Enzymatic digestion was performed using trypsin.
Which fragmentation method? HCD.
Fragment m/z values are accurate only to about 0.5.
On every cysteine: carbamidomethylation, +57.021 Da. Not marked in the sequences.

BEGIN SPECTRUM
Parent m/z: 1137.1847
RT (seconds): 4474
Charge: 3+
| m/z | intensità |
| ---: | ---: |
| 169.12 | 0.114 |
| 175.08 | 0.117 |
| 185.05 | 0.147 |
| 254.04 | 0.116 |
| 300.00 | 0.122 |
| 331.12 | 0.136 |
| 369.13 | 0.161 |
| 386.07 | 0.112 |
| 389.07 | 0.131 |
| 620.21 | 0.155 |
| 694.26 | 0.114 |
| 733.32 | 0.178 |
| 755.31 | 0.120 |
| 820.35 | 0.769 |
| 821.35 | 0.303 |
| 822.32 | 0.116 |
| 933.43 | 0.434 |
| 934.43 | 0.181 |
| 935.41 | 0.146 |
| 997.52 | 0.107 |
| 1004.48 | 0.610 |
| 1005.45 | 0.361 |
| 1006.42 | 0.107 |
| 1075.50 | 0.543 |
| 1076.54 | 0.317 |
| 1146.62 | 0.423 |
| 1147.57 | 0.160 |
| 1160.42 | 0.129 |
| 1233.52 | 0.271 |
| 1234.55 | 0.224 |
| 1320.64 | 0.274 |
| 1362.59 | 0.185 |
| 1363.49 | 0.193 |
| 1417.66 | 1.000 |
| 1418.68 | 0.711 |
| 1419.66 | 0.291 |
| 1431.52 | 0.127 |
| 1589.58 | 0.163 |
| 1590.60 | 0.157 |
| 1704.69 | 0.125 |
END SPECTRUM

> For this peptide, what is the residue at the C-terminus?
That is arginine (R).

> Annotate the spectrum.
* 175.08 = y1+
* 185.05 = b2-H2O+
* 300.00 = b3+
* 331.12 = y3+
* 620.21 = y5+
* 733.32 = y6+
* 755.31 = b8+
* 820.35 = y7+
* 821.35 = y7+ isotope
* 933.43 = y8+
* 934.43 = y8+ isotope
* 1004.48 = y9+
* 1005.45 = y9+ isotope
* 1075.50 = y10+
* 1076.54 = y10+ isotope
* 1146.62 = y11+
* 1147.57 = y11+ isotope
* 1233.52 = y12+
* 1234.55 = y12+ isotope
* 1320.64 = y13+
* 1362.59 = b12+
* 1363.49 = y26++
* 1417.66 = y14+
* 1418.68 = y14+ isotope
* 1431.52 = b13-H2O+
* 1589.58 = b15-H2O+ or y16+

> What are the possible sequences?
SDPVGDLAHCFYSGTVNGDPSSAAALSLCEGVR [99%]

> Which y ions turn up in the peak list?
y1, y3, y5, y6, y7, y8, y9, y10, y11, y12, y13, y14 and y26.

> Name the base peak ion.
m/z 1417.66 is assigned as y14+, that is, the last 14 residues (PSSAAALSLCEGVR), charge 1+.

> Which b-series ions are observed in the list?
b3, b8 and b12.